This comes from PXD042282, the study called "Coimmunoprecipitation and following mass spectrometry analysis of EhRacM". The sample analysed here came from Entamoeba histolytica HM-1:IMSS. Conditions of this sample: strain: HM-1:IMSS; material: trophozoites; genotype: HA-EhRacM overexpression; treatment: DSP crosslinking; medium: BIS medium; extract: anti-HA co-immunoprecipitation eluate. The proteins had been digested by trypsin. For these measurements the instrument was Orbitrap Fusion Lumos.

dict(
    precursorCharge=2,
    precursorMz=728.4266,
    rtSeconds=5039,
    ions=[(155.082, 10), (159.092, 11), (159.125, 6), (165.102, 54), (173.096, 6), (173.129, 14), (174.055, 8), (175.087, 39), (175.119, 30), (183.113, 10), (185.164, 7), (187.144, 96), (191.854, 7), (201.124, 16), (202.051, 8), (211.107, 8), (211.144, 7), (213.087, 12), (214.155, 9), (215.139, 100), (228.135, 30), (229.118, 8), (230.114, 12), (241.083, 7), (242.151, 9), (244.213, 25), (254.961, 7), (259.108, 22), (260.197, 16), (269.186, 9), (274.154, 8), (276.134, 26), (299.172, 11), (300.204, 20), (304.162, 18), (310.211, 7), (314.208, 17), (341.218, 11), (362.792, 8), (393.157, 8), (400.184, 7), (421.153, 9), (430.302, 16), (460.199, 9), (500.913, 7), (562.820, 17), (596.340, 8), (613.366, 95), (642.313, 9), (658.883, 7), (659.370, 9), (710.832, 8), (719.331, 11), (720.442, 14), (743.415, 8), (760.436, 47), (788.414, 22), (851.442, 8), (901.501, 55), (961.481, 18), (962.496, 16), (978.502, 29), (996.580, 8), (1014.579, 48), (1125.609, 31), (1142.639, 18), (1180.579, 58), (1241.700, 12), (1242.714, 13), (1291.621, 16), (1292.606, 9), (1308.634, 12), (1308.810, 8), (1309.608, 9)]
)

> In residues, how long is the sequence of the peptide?
A total of 13 residues.

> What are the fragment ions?
260.20,y(2) +IK
430.30,y(4) +GI
659.37,y(6) +ND
788.41,y(7) +E
901.50,y(8) +L
1014.58,y(9) +L
1142.64,y(10) +Q
1241.70,y(11) +V
215.14,b(2) +TL
314.21,b(3) +V
996.58,y(9)-H2O
1125.61,y(10)-NH3
562.82,y(10)-H2O^2+
187.14,a(2)
341.22,int. LVQ
400.18,int. NDGI
1242.71,y(11) 13C

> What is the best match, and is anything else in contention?
TLVQLLENDGIIK (firm)